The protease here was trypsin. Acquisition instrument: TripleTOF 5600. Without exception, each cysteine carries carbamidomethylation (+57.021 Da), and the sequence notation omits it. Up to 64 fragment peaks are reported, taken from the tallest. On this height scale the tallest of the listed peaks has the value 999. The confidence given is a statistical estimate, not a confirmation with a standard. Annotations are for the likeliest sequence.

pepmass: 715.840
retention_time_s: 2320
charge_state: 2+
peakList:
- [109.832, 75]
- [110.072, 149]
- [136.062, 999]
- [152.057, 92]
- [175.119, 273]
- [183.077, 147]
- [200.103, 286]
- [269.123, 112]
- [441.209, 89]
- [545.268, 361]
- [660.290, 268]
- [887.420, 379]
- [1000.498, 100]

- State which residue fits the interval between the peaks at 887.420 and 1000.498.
  It works out to 113.078, which fits leucine or isoleucine (L/I) (residue mass 113.084).

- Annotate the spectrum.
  {"175.119": "y1", "545.268": "y5", "660.290": "y6", "887.420": "y8", "1000.498": "y9", "200.103": "b2", "441.209": "y4-NH3", "183.077": "b2-NH3"}

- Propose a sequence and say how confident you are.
  AQCAINIDSPGER (very strong)

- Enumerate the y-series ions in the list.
  y1, y5, y6, y8 and y9.